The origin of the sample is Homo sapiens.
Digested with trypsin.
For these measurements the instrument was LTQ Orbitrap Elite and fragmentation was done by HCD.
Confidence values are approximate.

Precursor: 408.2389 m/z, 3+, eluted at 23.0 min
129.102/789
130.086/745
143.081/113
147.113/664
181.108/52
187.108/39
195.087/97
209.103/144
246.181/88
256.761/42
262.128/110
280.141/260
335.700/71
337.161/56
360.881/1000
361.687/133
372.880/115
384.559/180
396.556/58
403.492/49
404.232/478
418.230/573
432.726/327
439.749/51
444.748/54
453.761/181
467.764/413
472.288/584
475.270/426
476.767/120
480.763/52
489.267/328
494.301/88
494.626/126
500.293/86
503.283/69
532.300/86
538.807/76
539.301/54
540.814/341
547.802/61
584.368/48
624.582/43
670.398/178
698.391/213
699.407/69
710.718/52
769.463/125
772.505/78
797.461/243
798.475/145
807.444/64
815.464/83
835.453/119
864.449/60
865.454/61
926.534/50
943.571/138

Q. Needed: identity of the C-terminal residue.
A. Lysine (K)

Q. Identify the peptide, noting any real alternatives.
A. AAHGNSLRGIVK
Probability correct: 99%

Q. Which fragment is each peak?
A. 129.102 y1-H2O | 130.086 y1-NH3 | 143.081 b2 | 147.113 y1 | 246.181 y2 | 262.128 b3-H2O | 280.141 b3 | 337.161 b4 | 360.881 y10+++ | 384.559 y11+++ | 432.726 b9++ | 472.288 y9++ | 489.267 b10++ | 532.300 y10-NH3++ | 538.807 b11++ | 540.814 y10++ | 772.505 y7 | 864.449 b9 | 865.454 b9 M+1 | 926.534 y9-NH3 | 943.571 y9